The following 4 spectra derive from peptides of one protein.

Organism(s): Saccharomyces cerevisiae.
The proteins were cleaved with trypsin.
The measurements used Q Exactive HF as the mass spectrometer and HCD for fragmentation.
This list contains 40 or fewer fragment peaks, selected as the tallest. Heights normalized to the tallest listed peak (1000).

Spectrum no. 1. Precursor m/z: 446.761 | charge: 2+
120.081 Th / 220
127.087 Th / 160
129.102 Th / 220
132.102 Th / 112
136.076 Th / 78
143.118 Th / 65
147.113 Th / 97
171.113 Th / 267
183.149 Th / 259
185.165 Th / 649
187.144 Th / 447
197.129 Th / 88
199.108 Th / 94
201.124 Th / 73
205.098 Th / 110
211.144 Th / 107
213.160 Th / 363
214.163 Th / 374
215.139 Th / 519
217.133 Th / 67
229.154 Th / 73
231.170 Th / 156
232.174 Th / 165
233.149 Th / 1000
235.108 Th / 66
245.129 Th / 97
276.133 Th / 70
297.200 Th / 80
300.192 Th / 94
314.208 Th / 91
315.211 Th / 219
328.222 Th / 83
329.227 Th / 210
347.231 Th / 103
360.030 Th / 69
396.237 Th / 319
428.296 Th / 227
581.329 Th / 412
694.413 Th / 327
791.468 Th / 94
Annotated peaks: 120.08 = imm F, 129.10 = y1-H2O, 147.11 = y1, 171.11 = a2, 199.11 = b2, 347.23 = y3, 396.24 = y7²⁺, 581.33 = y5, 694.41 = y6, 791.47 = y7
ID: TPISFISK (98%)

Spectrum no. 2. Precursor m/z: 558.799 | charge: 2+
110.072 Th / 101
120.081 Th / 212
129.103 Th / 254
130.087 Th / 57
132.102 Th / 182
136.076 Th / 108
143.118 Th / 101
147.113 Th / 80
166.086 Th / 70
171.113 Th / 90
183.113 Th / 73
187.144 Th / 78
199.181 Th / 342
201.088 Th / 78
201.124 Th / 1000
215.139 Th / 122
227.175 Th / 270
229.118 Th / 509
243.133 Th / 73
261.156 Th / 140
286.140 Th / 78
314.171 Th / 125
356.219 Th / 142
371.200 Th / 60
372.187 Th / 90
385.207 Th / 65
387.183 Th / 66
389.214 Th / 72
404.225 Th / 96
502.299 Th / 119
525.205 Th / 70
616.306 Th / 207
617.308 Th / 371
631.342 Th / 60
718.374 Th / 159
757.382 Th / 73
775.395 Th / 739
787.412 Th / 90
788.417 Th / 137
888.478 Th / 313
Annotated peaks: 129.10 = y1-H2O, 130.09 = y1-NH3, 143.12 = LG-CO internal, 147.11 = y1, 171.11 = LG internal, 199.18 = LL-CO internal, 201.12 = a2, 215.14 = EL-CO internal, 227.18 = LL internal, 229.12 = b2, 243.13 = EL internal, 261.16 = y2, 372.19 = y3-NH3, 389.21 = y3, 502.30 = y4, 631.34 = y5, 718.37 = y6, 757.38 = y7-H2O, 775.40 = y7, 888.48 = y8
ID: DLLGSELQNK (99%)

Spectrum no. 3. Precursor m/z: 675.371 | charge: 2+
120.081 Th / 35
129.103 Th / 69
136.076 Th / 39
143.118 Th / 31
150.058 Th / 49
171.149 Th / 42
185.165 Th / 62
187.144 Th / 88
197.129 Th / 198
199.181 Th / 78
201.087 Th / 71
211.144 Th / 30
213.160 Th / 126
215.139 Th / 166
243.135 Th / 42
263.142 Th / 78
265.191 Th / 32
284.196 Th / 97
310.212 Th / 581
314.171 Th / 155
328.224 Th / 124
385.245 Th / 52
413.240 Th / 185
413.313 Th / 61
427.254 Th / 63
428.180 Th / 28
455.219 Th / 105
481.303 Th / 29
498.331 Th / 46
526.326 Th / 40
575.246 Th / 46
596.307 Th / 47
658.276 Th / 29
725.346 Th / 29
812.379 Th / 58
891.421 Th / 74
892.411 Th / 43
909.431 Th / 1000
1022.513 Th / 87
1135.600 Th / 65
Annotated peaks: 120.08 = imm F, 129.10 = y1-H2O, 187.14 = a2, 197.13 = b2-H2O, 211.14 = IP internal, 215.14 = b2, 310.21 = b3-H2O, 328.22 = b3, 428.18 = PSEN internal, 455.22 = y8²⁺, 575.25 = PSENF internal, 596.31 = y5, 725.35 = y6, 812.38 = y7, 891.42 = y8-H2O, 892.41 = y8-NH3, 909.43 = y8, 1022.51 = y9, 1135.60 = y10
ID: ITLIPSENFTSK (99%)

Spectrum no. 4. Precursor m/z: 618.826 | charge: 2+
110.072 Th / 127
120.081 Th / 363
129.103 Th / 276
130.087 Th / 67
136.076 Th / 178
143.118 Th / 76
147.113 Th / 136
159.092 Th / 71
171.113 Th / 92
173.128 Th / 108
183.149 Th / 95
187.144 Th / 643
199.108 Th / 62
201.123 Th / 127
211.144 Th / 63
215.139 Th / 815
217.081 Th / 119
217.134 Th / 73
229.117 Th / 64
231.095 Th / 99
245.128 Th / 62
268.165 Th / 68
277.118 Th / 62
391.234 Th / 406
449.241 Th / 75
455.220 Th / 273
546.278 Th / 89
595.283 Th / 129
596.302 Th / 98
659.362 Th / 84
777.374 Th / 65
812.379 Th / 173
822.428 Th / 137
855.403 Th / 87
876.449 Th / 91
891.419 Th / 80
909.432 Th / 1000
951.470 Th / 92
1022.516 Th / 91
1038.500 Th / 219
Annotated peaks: 120.08 = imm F, 129.10 = y1-H2O, 130.09 = y1-NH3, 147.11 = y1, 183.15 = IP-CO internal, 187.14 = a2, 211.14 = IP internal, 215.14 = b2, 217.08 = SE internal, 455.22 = y8²⁺, 596.30 = y5, 812.38 = y7, 891.42 = y8-H2O, 909.43 = y8, 1022.52 = y9
ID: TLIPSENFTSK (99%)

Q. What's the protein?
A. Serine hydroxymethyltransferase, mitochondrial (SHM1, P37292).

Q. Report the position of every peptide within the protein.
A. ITLIPSENFTSK (55-66), TLIPSENFTSK (56-66), DLLGSELQNK (70-79), TPISFISK (166-173).

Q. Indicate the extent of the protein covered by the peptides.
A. 6% of the sequence (30 out of 490 residues).